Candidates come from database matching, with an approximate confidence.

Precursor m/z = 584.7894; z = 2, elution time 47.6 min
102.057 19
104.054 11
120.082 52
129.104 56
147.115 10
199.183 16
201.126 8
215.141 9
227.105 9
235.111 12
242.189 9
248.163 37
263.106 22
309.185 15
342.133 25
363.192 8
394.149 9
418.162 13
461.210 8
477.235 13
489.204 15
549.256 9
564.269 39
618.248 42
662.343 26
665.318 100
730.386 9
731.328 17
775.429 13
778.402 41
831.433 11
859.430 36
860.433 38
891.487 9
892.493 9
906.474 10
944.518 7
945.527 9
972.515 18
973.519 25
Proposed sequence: FDMIIESDAK (high)
Molecular formula: C51H81N11O18S | Monoisotopic mass: 1167.5482 Da | Backbone bonds with an ion: 5 of 9 | Precursor neutral mass: 1167.564 Da | Order not fixed by the main ion series: F1-D2, E6-A9
Peak labels: 102.057 is Imm-E | 104.054 is Imm-M | 120.082 is Imm-F | 129.104 is y1-18 | 147.115 is y1 | 201.126 is y2-17 | 235.111 is a2 | 263.106 is b2 | 394.149 is b3 | 549.256 is y5 | 662.343 is y6 | 775.429 is y7 | 906.474 is y8
Likely interfering peptide: KIPEDFEIITSNDTK [z=3] - 242.189 is b2 | 248.163 is y2 | 363.192 is y3 | 477.235 is y4 | 564.269 is y5 | 665.318 is y6 | 730.386 is b6 | 778.402 is y7 | 859.430 is b7 | 891.487 is y8 | 972.515 is b8

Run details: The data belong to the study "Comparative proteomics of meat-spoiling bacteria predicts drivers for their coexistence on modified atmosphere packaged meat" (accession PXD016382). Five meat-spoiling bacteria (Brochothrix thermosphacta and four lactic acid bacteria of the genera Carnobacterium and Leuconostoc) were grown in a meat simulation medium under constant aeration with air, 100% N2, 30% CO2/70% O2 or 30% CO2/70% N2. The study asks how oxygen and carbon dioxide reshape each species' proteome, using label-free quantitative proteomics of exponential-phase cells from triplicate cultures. The sample: material: bacterial cells; medium: meat simulation medium; time: exponential growth phase. Digest: trypsin. Spectra from Q Exactive HF-X, fragmentation method HCD.